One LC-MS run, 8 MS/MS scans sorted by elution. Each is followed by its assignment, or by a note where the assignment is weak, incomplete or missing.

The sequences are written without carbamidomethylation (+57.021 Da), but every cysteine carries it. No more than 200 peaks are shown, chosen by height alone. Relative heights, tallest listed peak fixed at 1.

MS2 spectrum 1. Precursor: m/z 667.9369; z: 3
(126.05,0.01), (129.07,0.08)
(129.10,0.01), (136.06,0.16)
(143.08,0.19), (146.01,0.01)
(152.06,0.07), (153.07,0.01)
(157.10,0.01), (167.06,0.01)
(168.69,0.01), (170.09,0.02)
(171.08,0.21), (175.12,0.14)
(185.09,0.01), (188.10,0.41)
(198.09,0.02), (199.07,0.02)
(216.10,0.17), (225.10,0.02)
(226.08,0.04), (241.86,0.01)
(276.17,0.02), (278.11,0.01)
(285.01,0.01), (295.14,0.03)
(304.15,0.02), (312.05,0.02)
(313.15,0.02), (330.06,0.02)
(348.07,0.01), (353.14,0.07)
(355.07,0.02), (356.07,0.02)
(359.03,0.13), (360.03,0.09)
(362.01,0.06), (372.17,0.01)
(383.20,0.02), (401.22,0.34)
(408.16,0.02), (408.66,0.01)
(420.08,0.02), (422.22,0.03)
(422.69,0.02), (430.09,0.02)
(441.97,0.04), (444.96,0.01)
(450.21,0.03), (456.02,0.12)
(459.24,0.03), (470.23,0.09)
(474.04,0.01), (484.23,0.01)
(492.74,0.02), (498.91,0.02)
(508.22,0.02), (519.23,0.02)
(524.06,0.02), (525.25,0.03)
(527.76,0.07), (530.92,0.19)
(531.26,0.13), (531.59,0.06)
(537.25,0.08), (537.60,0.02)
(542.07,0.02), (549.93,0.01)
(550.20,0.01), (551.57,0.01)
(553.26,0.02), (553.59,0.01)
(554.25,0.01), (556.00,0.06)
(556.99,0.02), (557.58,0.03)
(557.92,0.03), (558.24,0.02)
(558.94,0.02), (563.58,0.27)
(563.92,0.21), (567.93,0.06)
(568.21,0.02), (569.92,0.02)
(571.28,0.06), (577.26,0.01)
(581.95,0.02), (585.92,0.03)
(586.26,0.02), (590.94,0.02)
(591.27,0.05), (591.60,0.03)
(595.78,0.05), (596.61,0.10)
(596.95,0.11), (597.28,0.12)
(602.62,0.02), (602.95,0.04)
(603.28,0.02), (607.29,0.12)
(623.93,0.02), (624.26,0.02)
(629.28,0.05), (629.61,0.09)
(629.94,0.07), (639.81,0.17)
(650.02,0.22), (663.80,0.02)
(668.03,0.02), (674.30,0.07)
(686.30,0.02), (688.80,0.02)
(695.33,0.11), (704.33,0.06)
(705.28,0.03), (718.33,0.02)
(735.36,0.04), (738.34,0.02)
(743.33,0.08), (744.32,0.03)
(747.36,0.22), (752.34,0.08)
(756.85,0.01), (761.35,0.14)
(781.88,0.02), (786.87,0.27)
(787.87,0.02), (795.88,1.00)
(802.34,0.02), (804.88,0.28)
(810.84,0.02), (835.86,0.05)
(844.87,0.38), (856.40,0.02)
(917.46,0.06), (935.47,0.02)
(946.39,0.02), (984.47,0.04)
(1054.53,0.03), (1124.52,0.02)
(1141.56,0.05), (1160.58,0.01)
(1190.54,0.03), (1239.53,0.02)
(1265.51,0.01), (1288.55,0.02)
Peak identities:
175.12  y1 +R
401.22  y3 +PE
705.28  y5 +HS[+79.9663]
353.14  y5++
216.10  b2 +NT
313.15  b3 +P
383.20  y3-H2O
470.23  y4-H3PO4
550.20  y4-H2O
607.29  y5-H3PO4
304.15  y5-H3PO4++
735.36  y6-H3PO4
408.16  y6-H2O++
508.22  y8-H3PO4++
1239.53  y10-H3PO4
688.80  y11-H3PO4++
844.87  y14-H3PO4++
198.09  b2-H2O
199.07  b2-NH3
295.14  b3-H2O
188.10  a2
450.21  int. PSQH
674.30  int. PSQHSH
408.66  y6-H2O++ isotope
Rank 1: NTPSQHSHS[+79.9663]IQHS[+79.9663]PER
Confidence: very likely, 95%
Alternative assignments: none in contention
Modified residues: phosphorylation on S9 and phosphorylation on S13; Explained intensity: 22%; From protein: Bcl-2-associated transcription factor 1 (BCLAF1, Q9NYF8); Taxon: Homo sapiens; Order not shown by the fragments: N1-T2, S4-Q11, H12-S13, P14-E15

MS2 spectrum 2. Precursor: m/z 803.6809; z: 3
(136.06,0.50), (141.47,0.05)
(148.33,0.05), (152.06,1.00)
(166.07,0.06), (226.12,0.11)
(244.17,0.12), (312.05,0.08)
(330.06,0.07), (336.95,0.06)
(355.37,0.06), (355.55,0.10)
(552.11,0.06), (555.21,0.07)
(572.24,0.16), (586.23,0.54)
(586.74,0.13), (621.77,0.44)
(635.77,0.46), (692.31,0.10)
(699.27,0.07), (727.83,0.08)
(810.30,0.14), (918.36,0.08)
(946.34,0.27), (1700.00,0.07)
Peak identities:
244.17  y2 +PK
555.21  y5 +GSS[+79.9663]
699.27  y7 +GS
946.34  b8
586.23  b10++ +PQ
635.77  b11++ +V
692.31  b12++ +L
727.83  b13++ +A
810.30  y8-NH3
586.74  b10++ isotope
Rank 1: [-17.0265]-QESCSPHHPQVLAQQGSGSS[+79.9663]PK
Confidence: toss-up, 55%
Alternative assignments: [-17.0265]-QESCSPHHPQVLAQQGSGS[+79.9663]SPK - long shot, 20%; [-17.0265]-QESCSPHHPQVLAQQGS[+79.9663]GSSPK - long shot, 15%
The peaks do not settle the modification site.
From protein: Zinc finger protein 687 (ZNF687, Q8N1G0); Taxon: Homo sapiens

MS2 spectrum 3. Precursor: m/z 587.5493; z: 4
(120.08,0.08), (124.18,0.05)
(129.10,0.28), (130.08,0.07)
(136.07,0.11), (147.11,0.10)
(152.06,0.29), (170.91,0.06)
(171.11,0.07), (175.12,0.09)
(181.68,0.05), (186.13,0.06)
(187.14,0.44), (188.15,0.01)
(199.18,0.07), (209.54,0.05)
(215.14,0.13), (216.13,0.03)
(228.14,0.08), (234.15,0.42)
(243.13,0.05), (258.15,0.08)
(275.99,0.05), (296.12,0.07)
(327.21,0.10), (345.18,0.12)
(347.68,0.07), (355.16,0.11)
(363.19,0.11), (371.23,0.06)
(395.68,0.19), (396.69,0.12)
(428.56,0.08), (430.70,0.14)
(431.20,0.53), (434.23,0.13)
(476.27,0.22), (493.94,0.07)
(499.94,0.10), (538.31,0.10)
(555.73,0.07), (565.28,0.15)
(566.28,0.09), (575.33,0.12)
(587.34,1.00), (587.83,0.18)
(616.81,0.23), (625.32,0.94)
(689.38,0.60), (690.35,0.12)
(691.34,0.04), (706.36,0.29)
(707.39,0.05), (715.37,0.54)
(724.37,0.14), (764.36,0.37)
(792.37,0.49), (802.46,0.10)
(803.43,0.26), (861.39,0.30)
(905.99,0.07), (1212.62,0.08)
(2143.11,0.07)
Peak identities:
147.11  y1 +K
234.15  y2 +S
363.19  y3 +E
476.27  y4 +L
689.38  y6 +NV
802.46  y7 +I
538.31  b5
129.10  y1-H2O
130.08  y1-NH3
216.13  y2-H2O
345.18  y3-H2O
625.32  b12-H3PO4++
724.37  b14-H3PO4++
764.36  b14-H2O++
Rank 1: GRLPNNSSRPST[+79.9663]PTINVLESK
Confidence: long shot, 35%
Alternative assignments: GRLPNNSS[+79.9663]RPSTPTINVLESK - long shot, 25%; GRLPNNS[+79.9663]SRPSTPTINVLESK - long shot, 20%; GRLPNNSSRPS[+79.9663]TPTINVLESK - long shot, 20%
The peaks do not settle the modification site.
From protein: Histone-lysine N-methyltransferase EZH2 (EZH2, Q15910); Taxon: Homo sapiens

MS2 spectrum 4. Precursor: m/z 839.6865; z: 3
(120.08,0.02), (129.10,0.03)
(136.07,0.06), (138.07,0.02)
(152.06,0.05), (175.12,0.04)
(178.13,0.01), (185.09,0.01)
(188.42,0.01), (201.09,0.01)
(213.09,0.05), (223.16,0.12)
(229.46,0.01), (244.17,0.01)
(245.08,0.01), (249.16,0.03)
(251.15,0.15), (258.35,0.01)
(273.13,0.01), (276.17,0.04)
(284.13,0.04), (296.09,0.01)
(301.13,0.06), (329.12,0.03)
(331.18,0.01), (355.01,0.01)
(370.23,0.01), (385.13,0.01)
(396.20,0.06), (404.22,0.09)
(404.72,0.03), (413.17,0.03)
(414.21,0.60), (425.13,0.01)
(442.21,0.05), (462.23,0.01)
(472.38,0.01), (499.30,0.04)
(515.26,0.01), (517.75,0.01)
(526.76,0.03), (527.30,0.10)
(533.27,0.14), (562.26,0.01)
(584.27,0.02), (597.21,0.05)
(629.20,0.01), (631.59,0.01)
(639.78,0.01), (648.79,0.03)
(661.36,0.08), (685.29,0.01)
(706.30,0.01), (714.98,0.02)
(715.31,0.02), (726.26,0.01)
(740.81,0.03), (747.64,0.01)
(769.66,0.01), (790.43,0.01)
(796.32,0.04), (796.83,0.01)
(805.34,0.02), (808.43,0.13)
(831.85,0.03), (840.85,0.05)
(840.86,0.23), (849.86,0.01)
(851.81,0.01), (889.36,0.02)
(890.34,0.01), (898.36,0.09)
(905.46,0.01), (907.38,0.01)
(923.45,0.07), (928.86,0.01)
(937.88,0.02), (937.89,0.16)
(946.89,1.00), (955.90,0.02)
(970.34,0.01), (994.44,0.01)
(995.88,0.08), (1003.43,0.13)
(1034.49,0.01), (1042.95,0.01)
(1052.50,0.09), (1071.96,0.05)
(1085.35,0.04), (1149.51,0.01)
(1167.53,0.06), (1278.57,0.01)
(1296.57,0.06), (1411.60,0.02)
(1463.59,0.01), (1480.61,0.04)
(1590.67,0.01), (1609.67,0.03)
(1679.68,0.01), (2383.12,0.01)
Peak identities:
175.12  y1 +R
276.17  y2 +T
404.22  y3 +Q
533.27  y4 +E
661.36  y5 +K
331.18  y5++
808.43  y6 +F
404.72  y6++
923.45  y7 +D
462.23  y7++
1052.50  y8 +E
526.76  y8++
1167.53  y9 +D
584.27  y9++
1296.57  y10 +E
648.79  y10++
1411.60  y11 +D
706.30  y11++
995.88  y16++
747.64  y18+++ +HL
414.21  b3 +IYH
527.30  b4 +L
928.86  b15++
515.26  y4-H2O
790.43  y6-H2O
905.46  y7-H2O
1034.49  y8-H2O
517.75  y8-H2O++
1149.51  y9-H2O
1278.57  y10-H2O
639.78  y10-H2O++
1480.61  y12-H3PO4
740.81  y12-H3PO4++
1609.67  y13-H3PO4
805.34  y13-H3PO4++
898.36  y15-H3PO4++
946.89  y16-H3PO4++
1003.43  y17-H3PO4++
1071.96  y18-H3PO4++
396.20  b3-H2O
562.26  b10-H3PO4++
249.16  a2
499.30  a4
185.09  int. PD-CO
201.09  int. AE
213.09  int. PD
223.16  int. HL-CO
245.08  int. DE
251.15  int. HL
273.13  int. YH-CO
284.13  int. PDA
301.13  int. YH
413.17  int. PDAE
120.08  F immonium
Rank 1: IYHLPDAES[+79.9663]DEDEDFKEQTR
Confidence: near certain, 99%
Alternative assignments: none in contention
Modified residues: phosphorylation on S9; Explained intensity: 77%; From protein: Septin-2 (SEPTIN2, Q15019); Taxon: Homo sapiens; Order not shown by the fragments: I1-Y2, P5-S9

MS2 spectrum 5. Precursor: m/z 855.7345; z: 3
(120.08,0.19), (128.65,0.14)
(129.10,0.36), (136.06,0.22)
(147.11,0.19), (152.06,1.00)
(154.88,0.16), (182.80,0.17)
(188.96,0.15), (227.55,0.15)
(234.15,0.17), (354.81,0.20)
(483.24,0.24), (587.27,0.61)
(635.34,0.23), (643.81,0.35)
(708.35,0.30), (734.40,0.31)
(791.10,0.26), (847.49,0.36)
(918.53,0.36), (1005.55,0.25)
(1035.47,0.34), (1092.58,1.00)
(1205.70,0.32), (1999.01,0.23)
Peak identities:
147.11  y1 +K
234.15  y2 +S
635.34  y6
734.40  y7 +V
847.49  y8 +I
918.53  y9 +A
1005.55  y10 +S
1092.58  y11 +S
129.10  y1-H2O
Rank 1: S[+79.9663]RGVS[+79.9663]QEKEAQISSAIVSSVQSK
Confidence: very likely, 85%
Alternative assignments: none in contention
Modified residues: phosphorylation on S1 and phosphorylation on S5; Explained intensity: 39%; From protein: Splicing factor, suppressor of white-apricot homolog (SFSWAP, Q12872); Taxon: Homo sapiens; Order not shown by the fragments: S1-I12, S18-Q21

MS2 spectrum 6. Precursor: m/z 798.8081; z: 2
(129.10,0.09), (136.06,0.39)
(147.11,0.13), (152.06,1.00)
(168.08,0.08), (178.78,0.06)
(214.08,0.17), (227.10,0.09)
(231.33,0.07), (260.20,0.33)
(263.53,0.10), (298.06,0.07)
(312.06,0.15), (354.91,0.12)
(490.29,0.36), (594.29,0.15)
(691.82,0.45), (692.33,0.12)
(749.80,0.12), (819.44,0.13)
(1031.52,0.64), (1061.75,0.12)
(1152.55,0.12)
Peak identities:
147.11  y1 +K
260.20  y2 +L
490.29  y4 +TE
819.44  y7 +SEI
1031.52  y9 +PD
312.06  b3 +SGS[+79.9663]
129.10  y1-H2O
594.29  y11-H3PO4++
214.08  b3-H3PO4
Rank 1: SGS[+79.9663]SS[+79.9663]PDSEITELK
Confidence: toss-up, 40%
Alternative assignments: S[+79.9663]GSSS[+79.9663]PDSEITELK - toss-up, 40%
The peaks do not settle the modification site.

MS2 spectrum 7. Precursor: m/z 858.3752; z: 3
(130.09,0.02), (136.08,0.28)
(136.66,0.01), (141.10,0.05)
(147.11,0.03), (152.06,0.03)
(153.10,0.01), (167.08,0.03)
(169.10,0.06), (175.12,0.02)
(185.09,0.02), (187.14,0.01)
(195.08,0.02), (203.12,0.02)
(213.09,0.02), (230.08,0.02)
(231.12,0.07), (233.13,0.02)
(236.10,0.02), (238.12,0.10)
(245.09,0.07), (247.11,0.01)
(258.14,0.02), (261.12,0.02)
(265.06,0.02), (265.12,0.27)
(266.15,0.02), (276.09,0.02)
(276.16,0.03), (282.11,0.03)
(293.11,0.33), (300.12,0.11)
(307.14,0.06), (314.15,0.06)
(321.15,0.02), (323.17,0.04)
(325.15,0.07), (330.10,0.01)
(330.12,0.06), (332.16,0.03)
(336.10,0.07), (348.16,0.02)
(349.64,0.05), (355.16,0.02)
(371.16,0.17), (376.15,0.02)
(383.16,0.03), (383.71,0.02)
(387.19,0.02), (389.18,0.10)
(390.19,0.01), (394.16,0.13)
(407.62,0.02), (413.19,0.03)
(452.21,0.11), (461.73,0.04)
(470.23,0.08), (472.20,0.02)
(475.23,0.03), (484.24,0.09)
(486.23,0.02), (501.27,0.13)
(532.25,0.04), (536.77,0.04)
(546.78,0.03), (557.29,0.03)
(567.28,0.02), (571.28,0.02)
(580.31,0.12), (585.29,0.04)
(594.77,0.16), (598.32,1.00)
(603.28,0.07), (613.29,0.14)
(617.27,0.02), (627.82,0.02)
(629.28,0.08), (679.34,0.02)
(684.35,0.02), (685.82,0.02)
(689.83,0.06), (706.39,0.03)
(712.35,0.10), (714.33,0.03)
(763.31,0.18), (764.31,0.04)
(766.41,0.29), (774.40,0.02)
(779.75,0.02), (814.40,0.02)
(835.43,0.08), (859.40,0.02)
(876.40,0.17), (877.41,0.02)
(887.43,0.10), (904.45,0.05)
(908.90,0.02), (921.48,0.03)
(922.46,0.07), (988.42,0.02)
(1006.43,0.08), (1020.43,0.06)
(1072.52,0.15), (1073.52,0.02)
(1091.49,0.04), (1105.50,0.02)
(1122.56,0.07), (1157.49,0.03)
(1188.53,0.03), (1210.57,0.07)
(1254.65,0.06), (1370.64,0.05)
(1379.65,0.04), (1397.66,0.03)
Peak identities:
147.11  y1 +K
276.16  y2 +E
501.27  y4 +PQ
598.32  y5 +P
766.41  y7 +PA
383.71  y7++
1020.43  y9 +SS[+79.9663]
1091.49  y10 +A
1188.53  y11 +P
594.77  y11++
293.11  b2 +YE
394.16  b3 +T
1006.43  b9
1105.50  b10 +V
130.09  y1-NH3
258.14  y2-H2O
387.19  y3-NH3
484.24  y4-NH3
580.31  y5-H2O
835.43  y8-H3PO4
922.46  y9-H3PO4
461.73  y9-H3PO4++
629.28  y12-H3PO4++
1370.64  y13-H3PO4
685.82  y13-H3PO4++
376.15  b3-H2O
988.42  b9-H2O
265.12  a2
141.10  int. PA-CO
167.08  int. PS-H2O
169.10  int. PA
185.09  int. PS
265.06  int. S[+79.9663]P
266.15  int. PAP
282.11  int. PSD-H2O
300.12  int. PSD
323.17  int. PPQ
336.10  int. S[+79.9663]PA
355.16  int. PQE
371.16  int. PSDA
452.21  int. PPQE
613.29  int. PSDAIE
136.08  Y immonium
Rank 1: YETPSDAIEVIS[+79.9663]PASS[+79.9663]PAPPQEK
Confidence: very likely, 95%
Alternative assignments: YETPSDAIEVIS[+79.9663]PAS[+79.9663]SPAPPQEK - long shot, 5%
The peaks do not settle the modification site.
Modified residues: phosphorylation on S12 and phosphorylation on S16; Explained intensity: 60%; From protein: Nuclear receptor corepressor 1 (NCOR1, O75376); Taxon: Homo sapiens; Order not shown by the fragments: Y1-E2, P4-E9, I11-S12, S15-S16, P17-A18, P20-Q21

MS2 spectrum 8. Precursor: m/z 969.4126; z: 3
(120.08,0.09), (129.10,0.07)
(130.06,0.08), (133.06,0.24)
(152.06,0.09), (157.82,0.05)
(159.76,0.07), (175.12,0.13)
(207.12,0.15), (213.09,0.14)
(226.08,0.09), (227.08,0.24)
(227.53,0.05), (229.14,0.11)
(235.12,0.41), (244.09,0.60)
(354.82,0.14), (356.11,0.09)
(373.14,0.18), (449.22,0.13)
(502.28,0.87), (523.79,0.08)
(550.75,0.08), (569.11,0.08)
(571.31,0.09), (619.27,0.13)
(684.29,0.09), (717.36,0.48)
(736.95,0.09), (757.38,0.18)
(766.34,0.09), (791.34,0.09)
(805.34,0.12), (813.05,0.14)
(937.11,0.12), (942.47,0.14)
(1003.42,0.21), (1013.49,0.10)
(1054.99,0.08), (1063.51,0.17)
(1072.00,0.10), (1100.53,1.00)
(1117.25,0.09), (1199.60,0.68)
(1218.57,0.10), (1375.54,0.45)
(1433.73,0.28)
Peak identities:
175.12  y1 +R
502.28  y4 +PVM
766.34  y13++
244.09  b2 +DQ
373.14  b3 +E
684.29  b6 +PDV
1375.54  b11
805.34  b13++ +PH
571.31  y5-H3PO4
757.38  y6-H3PO4
942.47  y8-H3PO4
1013.49  y9-H3PO4
1100.53  y10-H3PO4
1199.60  y11-H3PO4
1433.73  y13-H3PO4
717.36  y13-H3PO4++
1218.57  y21-H3PO4++
226.08  b2-H2O
356.11  b3-NH3
207.12  int. PH-CO
213.09  int. PD
235.12  int. PH
120.08  F immonium
Rank 1: DQEPDVHYDFEPHVSANAWS[+79.9663]PVMR
Confidence: near certain, 99%
Alternative assignments: none in contention
Modified residues: phosphorylation on S20; Explained intensity: 71%; From protein: Rho GTPase-activating protein 45 (ARHGAP45, Q92619); Taxon: Homo sapiens; Order not shown by the fragments: D1-Q2, P4-V6, H7-E11, P12-H13, V14-S20, P21-M23

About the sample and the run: The analysed material came from Homo sapiens. Protease: trypsin. The instrument in this experiment was Q Exactive.